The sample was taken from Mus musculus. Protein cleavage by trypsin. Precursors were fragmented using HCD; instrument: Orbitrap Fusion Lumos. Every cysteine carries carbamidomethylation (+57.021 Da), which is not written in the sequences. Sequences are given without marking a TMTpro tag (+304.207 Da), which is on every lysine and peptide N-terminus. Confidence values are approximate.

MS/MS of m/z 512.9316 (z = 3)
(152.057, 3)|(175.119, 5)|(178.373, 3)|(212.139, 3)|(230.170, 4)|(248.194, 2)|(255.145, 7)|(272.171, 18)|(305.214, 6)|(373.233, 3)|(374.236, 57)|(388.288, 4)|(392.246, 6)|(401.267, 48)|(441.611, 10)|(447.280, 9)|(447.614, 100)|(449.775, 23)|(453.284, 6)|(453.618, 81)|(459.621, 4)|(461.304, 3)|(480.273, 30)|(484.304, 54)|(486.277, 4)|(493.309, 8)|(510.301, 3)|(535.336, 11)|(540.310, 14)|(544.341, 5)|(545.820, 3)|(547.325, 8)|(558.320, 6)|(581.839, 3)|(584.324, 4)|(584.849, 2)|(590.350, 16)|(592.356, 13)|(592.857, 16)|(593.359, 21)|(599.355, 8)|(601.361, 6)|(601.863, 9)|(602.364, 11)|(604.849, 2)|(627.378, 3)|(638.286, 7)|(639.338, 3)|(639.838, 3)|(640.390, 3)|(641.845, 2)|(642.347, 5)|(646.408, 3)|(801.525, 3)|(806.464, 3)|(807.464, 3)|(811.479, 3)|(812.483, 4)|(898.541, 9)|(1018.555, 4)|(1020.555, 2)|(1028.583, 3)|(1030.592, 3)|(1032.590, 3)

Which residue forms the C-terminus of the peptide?
Arginine, i.e. R.

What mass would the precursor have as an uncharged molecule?
Computed: 1535.773 Da. Method: (m/z − 1.00728) × 3.

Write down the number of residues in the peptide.
Length: 7 residues.

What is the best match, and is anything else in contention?
S[Phospho]PS[Phospho]PKPR, 99%

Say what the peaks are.
175.119 y1, 255.145 y2-NH3, 272.171 y2, 305.214 tag ion, 401.267 y4²⁺, 480.273 prec-H3PO4³⁺, 484.304 y6-H3PO4²⁺, 584.324 b5-H3PO4²⁺, 638.286 b3-H3PO4, 801.525 y4

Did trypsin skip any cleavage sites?
It has none.

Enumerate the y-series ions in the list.
y1, y2 and y4.

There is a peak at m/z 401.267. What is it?
That's y4²⁺ at m/z 401.267, in other words the last 4 residues (PKPR), charge 2+.